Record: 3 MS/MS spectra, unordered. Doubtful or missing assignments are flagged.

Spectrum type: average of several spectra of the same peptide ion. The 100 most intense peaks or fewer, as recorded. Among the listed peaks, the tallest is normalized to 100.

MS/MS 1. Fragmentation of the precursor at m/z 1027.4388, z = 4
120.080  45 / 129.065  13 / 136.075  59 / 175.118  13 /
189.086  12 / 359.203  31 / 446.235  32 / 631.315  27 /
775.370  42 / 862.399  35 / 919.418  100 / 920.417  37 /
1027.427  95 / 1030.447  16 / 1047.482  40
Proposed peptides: {"SSC[Carbamidomethyl]GQHGATSGQSSSHGQHGSGSSQSSRYGQQGSGSGQSPSR": "tentative, 60%"}
Assignments: 175.118 is y1; 359.203 is y3; 446.235 is y4; 631.315 is y6; 775.370 is y8; 862.399 is y9; 919.418 is y10; 1047.482 is y11; 1030.447 is y11-NH3; 1027.427 is precursor 4+; 129.065 is int. GA; 189.086 is int. TS; 136.075 is imm. Y; 920.417 is y10 isotope

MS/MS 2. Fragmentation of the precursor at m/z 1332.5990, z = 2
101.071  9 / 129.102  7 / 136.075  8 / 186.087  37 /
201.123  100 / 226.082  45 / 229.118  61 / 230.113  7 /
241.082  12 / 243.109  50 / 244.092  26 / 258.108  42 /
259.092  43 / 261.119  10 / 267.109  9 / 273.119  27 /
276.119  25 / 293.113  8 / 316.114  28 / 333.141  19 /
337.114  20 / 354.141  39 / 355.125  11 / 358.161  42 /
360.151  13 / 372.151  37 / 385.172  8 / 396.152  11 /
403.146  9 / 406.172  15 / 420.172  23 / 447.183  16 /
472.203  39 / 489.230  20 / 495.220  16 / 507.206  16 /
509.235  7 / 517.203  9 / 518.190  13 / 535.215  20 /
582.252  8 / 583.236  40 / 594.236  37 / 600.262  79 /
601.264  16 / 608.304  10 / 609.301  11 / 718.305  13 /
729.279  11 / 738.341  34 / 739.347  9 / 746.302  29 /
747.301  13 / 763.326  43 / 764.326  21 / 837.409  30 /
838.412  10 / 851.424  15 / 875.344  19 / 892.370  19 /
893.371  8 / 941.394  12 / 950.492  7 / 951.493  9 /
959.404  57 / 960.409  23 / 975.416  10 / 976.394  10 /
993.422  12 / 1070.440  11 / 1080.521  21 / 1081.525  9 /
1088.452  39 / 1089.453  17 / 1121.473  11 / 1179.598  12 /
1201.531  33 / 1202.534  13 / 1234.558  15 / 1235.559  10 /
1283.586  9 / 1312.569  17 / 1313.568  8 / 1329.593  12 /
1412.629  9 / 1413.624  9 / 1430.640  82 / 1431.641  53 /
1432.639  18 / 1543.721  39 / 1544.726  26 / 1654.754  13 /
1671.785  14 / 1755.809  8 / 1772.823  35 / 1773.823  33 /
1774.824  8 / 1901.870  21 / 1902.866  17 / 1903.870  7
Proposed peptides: {"DIENQYETQITQIEHEVSSSGQE": "firm, 99%"}
Assignments: 276.119 is y2; 333.141 is y3; 420.172 is y4; 507.206 is y5; 594.236 is y6; 959.404 is y9; 1088.452 is y10; 1201.531 is y11; 1329.593 is y12; 1430.640 is y13; 1543.721 is y14; 1671.785 is y15; 1772.823 is y16; 1901.870 is y17; 229.118 is b2; 358.161 is b3; 472.203 is b4; 600.262 is b5; 763.326 is b6; 892.370 is b7; 993.422 is b8; 1121.473 is b9; 1234.558 is b10; 258.108 is y2-H2O; 259.092 is y2-NH3; 316.114 is y3-NH3; 403.146 is y4-NH3; 941.394 is y9-H2O; 1070.440 is y10-H2O; 1312.569 is y12-NH3; 1412.629 is y13-H2O; 1413.624 is y13-NH3; 1654.754 is y15-NH3; 1755.809 is y16-NH3; 582.252 is b5-H2O; 583.236 is b5-NH3; 746.302 is b6-NH3; 875.344 is b7-NH3; 976.394 is b8-NH3; 201.123 is a2; 186.087 is int. GQ; 226.082 is int. EN-H2O; 230.113 is int. TQ; 243.109 is int. NQ; 244.092 is int. EN; 267.109 is int. EH; 273.119 is int. SGQ; 293.113 is int. YE; 354.141 is int. ENQ-H2O; 360.151 is int. SSGQ; 372.151 is int. ENQ; 396.152 is int. EHE; 406.172 is int. NQY; 495.220 is int. EHEV; 509.235 is int. IEHE; 535.215 is int. ENQY; 101.071 is imm. Q; 136.075 is imm. Y; 601.264 is b5 isotope; 747.301 is b6-NH3 isotope; 764.326 is b6 isotope; 893.371 is b7 isotope; 960.409 is y9 isotope; 1089.453 is y10 isotope; 1202.534 is y11 isotope; 1235.559 is b10 isotope; 1313.568 is y12-NH3 isotope; 1431.641 is y13 isotope; 1432.639 is y13 2nd isotope; 1544.726 is y14 isotope; 1773.823 is y16 isotope; 1774.824 is y16 2nd isotope; 1902.866 is y17 isotope; 1903.870 is y17 2nd isotope

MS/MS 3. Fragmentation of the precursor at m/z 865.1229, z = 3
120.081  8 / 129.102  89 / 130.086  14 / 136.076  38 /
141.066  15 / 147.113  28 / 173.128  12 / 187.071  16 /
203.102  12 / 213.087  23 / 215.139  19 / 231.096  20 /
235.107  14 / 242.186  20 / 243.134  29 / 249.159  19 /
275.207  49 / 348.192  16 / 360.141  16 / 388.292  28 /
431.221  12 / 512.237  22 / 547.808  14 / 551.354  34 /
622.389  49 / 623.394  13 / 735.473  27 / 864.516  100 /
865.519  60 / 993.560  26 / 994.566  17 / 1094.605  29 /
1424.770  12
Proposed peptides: {"LARTDLEM[Oxidation]QIEGLNEELAYLKK": "good, 90%"}
Assignments: 147.113 is y1; 275.207 is y2; 388.292 is y3; 551.354 is y4; 622.389 is y5; 735.473 is y6; 993.560 is y8; 129.102 is y1-H2O; 130.086 is y1-NH3; 187.071 is int. EG; 215.139 is int. LE-CO; 235.107 is int. AY; 242.186 is int. LK; 243.134 is int. LE; 348.192 is int. LAY; 136.076 is imm. Y; 623.394 is y5 isotope; 994.566 is y8 isotope

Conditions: Species of origin: Homo sapiens. Fragmentation: HCD.